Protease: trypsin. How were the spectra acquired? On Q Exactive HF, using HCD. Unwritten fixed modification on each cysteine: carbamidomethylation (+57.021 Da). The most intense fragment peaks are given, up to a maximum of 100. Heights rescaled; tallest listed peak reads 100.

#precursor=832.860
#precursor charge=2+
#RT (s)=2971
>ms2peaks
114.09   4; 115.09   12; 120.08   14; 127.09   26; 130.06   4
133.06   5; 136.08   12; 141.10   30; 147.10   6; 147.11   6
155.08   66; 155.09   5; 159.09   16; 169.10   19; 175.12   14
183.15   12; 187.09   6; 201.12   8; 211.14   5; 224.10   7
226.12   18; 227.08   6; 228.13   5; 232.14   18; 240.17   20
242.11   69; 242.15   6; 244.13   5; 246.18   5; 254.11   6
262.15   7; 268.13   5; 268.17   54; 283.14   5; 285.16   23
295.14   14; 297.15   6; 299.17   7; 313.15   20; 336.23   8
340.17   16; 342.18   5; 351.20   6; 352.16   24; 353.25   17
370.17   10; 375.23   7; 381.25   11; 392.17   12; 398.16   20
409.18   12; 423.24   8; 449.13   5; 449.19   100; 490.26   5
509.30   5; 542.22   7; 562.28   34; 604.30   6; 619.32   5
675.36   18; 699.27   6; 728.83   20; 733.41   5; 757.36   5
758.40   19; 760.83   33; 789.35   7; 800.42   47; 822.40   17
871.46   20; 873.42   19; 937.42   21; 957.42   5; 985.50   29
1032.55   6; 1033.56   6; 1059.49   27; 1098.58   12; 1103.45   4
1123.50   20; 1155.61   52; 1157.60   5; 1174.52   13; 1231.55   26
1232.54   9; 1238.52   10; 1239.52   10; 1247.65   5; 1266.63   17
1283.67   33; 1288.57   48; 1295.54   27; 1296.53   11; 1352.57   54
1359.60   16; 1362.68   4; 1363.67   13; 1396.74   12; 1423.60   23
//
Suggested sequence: SGPAGGDWDM[+15.9949]LIGCGR
Probability: 0.99
Modified residues: oxidation on M10; Calculated mass: 1663.7083 Da; Cleavages seen: 15 of 15; Measured neutral mass: 1663.705 Da; Termini: one end was not made by the enzyme; Order not fixed by the main ion series: none
Interpreted peaks: 175.12 (y1 +R) | 232.14 (y2 +G) | 392.17 (y3 +C) | 449.19 (y4 +G) | 562.28 (y5 +I) | 675.36 (y6 +L) | 822.40 (y7 +M[+15.9949]) | 937.42 (y8 +D) | 1123.50 (y9 +W) | 1238.52 (y10 +D) | 1295.54 (y11 +G) | 1352.57 (y12 +G) | 1423.60 (y13 +A) | 760.83 (y14++ +P) | 789.35 (y15++ +G) | 242.11 (b3 +SGP) | 313.15 (b4 +A) | 370.17 (b5 +G) | 542.22 (b7 +GD) | 1103.45 (b11) | 758.40 (y7-CH4SO) | 873.42 (y8-CH4SO) | 1174.52 (y10-CH4SO) | 1231.55 (y11-CH4SO) | 1288.57 (y12-CH4SO) | 728.83 (y14-CH4SO++) | 224.10 (b3-H2O) | 295.14 (b4-H2O) | 352.16 (b5-H2O) | 409.18 (b6-H2O) | 285.16 (a4) | 342.18 (a5) | 226.12 (int GPA) | 283.14 (int GPAG) | 398.16 (int PAGGD) | 159.09 (imm(W)) | 1239.52 (y10 iso1)